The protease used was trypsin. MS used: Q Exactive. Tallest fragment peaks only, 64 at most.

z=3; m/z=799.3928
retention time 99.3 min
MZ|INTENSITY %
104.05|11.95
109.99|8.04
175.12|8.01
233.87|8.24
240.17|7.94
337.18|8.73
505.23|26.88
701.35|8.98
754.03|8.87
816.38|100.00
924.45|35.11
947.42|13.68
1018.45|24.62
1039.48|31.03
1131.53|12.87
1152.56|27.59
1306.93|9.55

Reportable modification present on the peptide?
Yes, it is modified: a TMT 6/10/11-plex tag on the N-terminus and carbamidomethylation on C2.

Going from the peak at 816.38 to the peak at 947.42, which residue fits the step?
The difference is 131.04, which corresponds to methionine (M), residue mass 131.04.

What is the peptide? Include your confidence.
(+229.16)-DC(+57.02)PVDMALLLDSSYNIGQR [99%]

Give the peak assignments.
175.12 is y1, 924.45 is y8, 1039.48 is y9, 1152.56 is y10, 505.23 is b2, 701.35 is b4, 816.38 is b5, 947.42 is b6, 1018.45 is b7, 1131.53 is b8, 104.05 is imm. M

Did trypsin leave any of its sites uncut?
No missed cleavages.

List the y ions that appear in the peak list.
y1, y8, y9 and y10.

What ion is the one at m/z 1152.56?
m/z 1152.56 is due to y10, that is, the last 10 residues (LDSSYNIGQR), charge 1+.

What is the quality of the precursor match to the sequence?
m/z (calc) = 799.3978; error = -6.2 ppm.